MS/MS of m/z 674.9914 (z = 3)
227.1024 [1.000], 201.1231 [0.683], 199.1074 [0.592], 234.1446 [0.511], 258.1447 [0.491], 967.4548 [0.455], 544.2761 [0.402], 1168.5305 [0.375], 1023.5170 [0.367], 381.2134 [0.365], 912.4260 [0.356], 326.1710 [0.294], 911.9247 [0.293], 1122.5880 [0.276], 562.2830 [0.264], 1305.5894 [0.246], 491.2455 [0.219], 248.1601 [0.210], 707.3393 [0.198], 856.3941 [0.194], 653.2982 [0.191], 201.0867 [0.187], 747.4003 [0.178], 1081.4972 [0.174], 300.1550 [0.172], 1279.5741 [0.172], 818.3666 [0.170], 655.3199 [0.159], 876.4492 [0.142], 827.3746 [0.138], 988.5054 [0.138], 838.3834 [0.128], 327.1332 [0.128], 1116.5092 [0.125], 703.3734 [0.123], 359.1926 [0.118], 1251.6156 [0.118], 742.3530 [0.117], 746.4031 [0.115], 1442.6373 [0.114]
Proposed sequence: SLGIEAFHSNPYYYFSK (firm)
Molecular formula: C97H131N21O27
Precursor mass error: +0.0 ppm
Explained intensity: 50%
Backbone bonds with an ion: 10 of 16
Organism: Chlorobaculum tepidum
Neutral mass: 2021.952 Da
Stretches of unproven order: S1-L2, I4-F7, P11-Y12, S16-K17
Assigned peaks:
- 234.1446: y2
- 381.2134: y3
- 544.2761: y4
- 707.3393: y5
- 967.4548: y7
- 1081.4972: y8
- 1168.5305: y9
- 1305.5894: y10
- 653.2982: y10^2+
- 911.9247: y15^2+
- 201.1231: b2
- 258.1447: b3
- 818.3666: y13-NH3^2+
- 201.0867: EA internal
- 300.1550: GIE internal
- 327.1332: YY internal
- 912.4260: y15^2+ M+1

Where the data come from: The sample was prepared from Chlorobaculum tepidum TLS. Experimental condition: material: whole cell lysate; time: 20 hours post incubation. The enzyme used for digestion was trypsin. Fragmentation | HCD.